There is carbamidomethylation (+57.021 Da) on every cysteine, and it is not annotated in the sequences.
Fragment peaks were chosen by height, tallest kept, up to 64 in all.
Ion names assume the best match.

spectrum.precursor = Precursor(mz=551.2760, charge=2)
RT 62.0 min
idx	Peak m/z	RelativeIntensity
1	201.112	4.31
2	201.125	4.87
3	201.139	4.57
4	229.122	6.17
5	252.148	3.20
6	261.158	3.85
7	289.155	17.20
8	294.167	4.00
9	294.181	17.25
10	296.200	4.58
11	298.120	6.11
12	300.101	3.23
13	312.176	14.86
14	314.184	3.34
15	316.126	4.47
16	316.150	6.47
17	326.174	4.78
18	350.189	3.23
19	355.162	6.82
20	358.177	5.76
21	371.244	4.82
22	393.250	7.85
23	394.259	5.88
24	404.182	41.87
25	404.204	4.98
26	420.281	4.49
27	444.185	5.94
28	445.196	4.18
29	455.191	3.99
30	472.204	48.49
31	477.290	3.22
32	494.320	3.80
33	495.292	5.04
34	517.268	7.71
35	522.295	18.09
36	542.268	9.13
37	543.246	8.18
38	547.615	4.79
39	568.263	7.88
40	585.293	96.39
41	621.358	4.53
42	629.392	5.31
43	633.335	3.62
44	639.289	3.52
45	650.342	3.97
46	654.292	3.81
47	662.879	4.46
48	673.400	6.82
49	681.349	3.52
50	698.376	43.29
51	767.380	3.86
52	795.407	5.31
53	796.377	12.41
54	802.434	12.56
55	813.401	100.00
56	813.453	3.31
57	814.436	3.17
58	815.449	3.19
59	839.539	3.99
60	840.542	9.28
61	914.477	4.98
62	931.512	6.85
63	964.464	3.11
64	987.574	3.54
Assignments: 261.158 a2; 289.155 b2; 294.167 y2-18; 312.176 y2; 404.182 b3; 472.204 y3; 517.268 b4; 542.268 parent-18(2+); 568.263 y4-17; 585.293 y4; 681.349 y5-17; 698.376 y5; 795.407 y6-18; 796.377 y6-17; 813.401 y6
Putative IDs:
#1 (fo)-FIDILCHR: very likely, 85%
Chemical formula: C49H76N14O13S; Error: -5.7 ppm; Share of listed intensity explained: 61%; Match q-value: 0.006; Order taken from the database: F1-I2, H7-R8

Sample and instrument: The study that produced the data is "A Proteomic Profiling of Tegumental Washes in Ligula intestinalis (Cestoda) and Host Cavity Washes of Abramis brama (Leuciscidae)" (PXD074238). Sample details: extract: PBS wash with protease inhibitors. Digestion protease: trypsin. Mass spectrometer used: timsTOF Pro.